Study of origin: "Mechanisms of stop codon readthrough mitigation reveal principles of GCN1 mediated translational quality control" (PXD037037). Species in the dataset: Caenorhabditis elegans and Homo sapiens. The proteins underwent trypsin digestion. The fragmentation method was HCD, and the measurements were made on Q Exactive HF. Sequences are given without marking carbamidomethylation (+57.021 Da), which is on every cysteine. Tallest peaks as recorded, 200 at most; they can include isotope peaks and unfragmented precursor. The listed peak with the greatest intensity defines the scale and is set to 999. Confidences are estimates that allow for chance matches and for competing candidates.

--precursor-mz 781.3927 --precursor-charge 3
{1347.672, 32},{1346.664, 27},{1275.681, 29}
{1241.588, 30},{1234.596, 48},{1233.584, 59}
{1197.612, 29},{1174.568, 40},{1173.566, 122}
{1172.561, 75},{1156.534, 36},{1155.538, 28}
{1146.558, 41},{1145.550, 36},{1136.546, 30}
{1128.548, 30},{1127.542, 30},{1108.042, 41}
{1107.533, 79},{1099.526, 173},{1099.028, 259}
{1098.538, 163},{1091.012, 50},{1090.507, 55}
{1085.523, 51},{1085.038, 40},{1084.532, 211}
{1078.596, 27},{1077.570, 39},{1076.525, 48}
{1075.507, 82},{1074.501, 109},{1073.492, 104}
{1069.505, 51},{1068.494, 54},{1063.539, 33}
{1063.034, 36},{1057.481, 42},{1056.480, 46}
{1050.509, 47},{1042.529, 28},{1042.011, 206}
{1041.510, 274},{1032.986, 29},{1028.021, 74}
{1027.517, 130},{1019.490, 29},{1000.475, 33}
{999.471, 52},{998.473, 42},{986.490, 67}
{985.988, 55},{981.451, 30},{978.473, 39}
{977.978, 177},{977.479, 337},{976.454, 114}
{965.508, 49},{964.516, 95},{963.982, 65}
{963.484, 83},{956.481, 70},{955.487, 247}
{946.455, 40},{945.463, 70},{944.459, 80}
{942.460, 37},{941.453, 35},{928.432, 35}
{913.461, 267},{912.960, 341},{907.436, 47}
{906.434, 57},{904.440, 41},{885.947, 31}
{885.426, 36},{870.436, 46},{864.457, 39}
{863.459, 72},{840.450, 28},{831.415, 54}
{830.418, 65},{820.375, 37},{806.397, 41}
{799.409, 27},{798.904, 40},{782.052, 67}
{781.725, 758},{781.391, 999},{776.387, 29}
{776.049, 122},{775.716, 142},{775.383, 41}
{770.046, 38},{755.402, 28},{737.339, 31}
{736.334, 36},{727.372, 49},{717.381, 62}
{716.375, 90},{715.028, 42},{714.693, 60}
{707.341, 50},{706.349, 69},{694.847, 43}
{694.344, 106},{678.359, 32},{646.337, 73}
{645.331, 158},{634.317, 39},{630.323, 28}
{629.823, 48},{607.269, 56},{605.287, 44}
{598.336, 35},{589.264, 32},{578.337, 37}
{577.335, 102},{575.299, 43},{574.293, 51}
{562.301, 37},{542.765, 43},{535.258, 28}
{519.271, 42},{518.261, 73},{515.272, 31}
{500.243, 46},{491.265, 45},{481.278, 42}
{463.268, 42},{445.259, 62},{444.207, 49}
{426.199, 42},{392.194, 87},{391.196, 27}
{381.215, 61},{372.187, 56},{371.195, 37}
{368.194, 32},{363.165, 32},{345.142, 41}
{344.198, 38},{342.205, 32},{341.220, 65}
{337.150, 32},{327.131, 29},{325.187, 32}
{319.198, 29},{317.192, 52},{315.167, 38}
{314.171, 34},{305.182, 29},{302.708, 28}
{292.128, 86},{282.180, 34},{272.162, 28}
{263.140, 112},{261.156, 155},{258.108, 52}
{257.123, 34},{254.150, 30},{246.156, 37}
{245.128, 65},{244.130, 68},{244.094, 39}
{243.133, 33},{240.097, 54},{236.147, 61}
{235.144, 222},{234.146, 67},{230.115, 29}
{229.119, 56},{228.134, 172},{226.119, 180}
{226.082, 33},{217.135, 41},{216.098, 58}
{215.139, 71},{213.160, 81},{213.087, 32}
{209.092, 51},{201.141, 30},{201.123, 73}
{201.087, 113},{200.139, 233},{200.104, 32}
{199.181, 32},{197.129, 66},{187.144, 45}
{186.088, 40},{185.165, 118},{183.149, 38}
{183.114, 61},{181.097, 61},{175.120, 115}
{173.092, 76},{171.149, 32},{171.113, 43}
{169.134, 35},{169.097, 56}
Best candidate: AELQRELDELNERLDEQNK (confidence 0.99)
Mods: none
Monoisotopic mass: 2341.1510 Da
Mass error: +2.3 ppm
Backbone bonds with an ion: 13 of 18
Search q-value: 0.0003
Protein's organism: Caenorhabditis elegans
Marked peaks:
781.391 → precursor+++
781.725 → precursor+++ isotope
912.960 → b15++
977.479 → b16++
1041.510 → b17++
913.461 → b15++ isotope
955.487 → b8
1084.532 → b9
1042.011 → b17++ isotope
977.978 → b16++ isotope
1098.538 → b18++
261.156 → y2
775.716 → precursor-NH3+++
776.049 → precursor-NH3+++ isotope
201.087 → b2
694.344 → y11++
173.092 → a2
518.261 → y4
244.130 → y2-NH3
372.187 → y3-NH3
727.372 → b6
629.823 → y10++
500.243 → y4-H2O
694.847 → y11++ isotope
542.765 → b9++
775.383 → precursor-H2O+++
1146.558 → y9 isotope
904.440 → b15-NH3++
798.904 → b13++
978.473 → b16++ 2nd isotope
942.460 → y15-NH3++
371.195 → internal-ELQ
1145.550 → y9
1063.034 → y17-NH3++
598.336 → b5
314.171 → b3
1063.539 → y17-NH3++ isotope
1127.542 → y9-H2O
1128.548 → y9-H2O isotope
1032.986 → b17-NH3++
1197.612 → b10
776.387 → precursor-NH3+++ 2nd isotope
840.450 → b7
630.323 → y10++ isotope
799.409 → b13++ isotope